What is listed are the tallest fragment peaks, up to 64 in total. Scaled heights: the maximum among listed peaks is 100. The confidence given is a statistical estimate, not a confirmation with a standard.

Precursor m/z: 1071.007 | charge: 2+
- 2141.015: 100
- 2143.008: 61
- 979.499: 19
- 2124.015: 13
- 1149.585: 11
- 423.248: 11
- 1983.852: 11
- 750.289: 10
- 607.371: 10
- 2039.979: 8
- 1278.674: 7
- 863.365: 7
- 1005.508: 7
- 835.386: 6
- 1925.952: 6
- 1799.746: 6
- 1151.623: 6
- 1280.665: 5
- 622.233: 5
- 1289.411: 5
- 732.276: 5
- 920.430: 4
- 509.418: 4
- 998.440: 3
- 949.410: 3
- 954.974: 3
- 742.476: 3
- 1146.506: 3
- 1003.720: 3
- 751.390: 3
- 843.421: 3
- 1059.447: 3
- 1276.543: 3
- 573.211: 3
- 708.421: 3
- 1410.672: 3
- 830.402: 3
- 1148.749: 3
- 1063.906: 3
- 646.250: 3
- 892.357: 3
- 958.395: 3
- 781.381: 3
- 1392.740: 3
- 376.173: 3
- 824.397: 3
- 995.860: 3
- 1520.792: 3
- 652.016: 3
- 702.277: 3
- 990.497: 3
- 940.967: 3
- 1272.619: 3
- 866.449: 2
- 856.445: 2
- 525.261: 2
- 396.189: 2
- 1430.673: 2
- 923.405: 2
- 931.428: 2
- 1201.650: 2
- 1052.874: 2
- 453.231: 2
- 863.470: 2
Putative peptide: TDLEM(diox)QIEGLNEELAYLK, low
Peaks accounted for: 423.248 -> y3, 607.371 -> y5, 622.233 -> b5, 732.276 -> b6-H2O, 750.289 -> b6, 751.390 -> y13-H2O²⁺, 863.365 -> b7, 979.499 -> y8, 1149.585 -> y10, 1276.543 -> b11, 1278.674 -> y11, 2039.979 -> y17, 2141.015 -> precursor

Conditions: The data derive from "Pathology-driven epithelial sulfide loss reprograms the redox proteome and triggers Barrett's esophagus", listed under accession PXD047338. The analysed material came from Homo sapiens. The sample: material: esophageal biopsy. Proteins were digested with trypsin. The instrument used was timsTOF Pro 2.